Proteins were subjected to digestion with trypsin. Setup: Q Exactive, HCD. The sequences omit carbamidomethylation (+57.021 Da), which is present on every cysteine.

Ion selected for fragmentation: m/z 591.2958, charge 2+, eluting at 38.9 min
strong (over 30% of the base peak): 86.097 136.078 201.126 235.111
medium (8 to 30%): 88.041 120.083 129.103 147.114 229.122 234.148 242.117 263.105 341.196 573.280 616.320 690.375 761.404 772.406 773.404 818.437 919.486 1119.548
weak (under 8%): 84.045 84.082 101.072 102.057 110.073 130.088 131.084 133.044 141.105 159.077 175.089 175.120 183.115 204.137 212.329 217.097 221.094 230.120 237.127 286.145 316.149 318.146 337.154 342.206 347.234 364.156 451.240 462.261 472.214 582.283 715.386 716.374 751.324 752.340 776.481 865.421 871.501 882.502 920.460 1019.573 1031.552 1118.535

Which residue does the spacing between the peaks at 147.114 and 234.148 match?
Observed 87.034, residue mass 87.032, matched to serine (S).

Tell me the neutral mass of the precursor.
The m/z less the proton mass (1.00728), all multiplied by 2, is 1180.577 Da.

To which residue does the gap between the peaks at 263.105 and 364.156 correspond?
The match is threonine (T): gap 101.051, residue mass 101.048.

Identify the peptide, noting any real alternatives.
DFTGAVEDISK
Confidence: confident
Also possible: none found

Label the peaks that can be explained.
84.045 (imm E-H2O); 84.082 (imm K-NH3); 86.097 (imm L/I); 88.041 (a1); 102.057 (imm E); 120.083 (imm F); 129.103 (y1-H2O); 130.088 (y1-NH3); 131.084 (internal TG-CO); 147.114 (y1); 159.077 (internal TG); 183.115 (internal IS-H2O); 201.126 (internal IS); 229.122 (internal VE); 234.148 (y2); 235.111 (a2); 263.105 (b2); 347.234 (y3); 364.156 (b3); 451.240 (y9-H2O++); 462.261 (y4); 573.280 (b6-H2O); 690.375 (y6); 818.437 (y8); 919.486 (y9)